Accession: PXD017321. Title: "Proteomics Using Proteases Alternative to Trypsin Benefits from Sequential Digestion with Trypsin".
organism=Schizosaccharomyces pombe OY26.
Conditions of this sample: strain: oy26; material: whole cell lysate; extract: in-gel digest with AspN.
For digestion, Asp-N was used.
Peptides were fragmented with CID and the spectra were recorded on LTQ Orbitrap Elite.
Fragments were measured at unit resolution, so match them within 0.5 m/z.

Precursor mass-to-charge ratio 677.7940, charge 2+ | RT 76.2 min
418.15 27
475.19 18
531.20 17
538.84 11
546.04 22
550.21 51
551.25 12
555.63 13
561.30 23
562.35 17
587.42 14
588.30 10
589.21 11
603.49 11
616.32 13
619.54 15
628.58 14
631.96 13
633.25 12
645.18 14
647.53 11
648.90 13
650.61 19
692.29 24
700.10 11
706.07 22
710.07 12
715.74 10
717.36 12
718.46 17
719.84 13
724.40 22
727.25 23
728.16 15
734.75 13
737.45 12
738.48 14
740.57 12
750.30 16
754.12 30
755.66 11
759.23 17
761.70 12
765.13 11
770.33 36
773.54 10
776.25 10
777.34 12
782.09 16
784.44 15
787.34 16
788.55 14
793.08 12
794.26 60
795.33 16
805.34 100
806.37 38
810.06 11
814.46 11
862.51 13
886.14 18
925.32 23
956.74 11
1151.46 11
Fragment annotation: 550.21 = y6, 794.26 = y8 +ML, 925.32 = y9 +M, 561.30 = b5, 692.29 = b6 +M, 805.34 = b7 +L, 1151.46 = b10 +GC(+57.02)E, 776.25 = y8-18, 787.34 = b7-18, 551.25 = y6 M+1, 795.33 = y8 M+1, 806.37 = b7 M+1
Candidate: DKSVMMLGC(+57.02)EAGG (0.99)
Elemental formula: C53H91N15O20S3
Mass error: +0.6 ppm
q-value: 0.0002
Organism: Schizosaccharomyces pombe
Order not shown by the fragments: D1-V4, G8-E10, A11-G13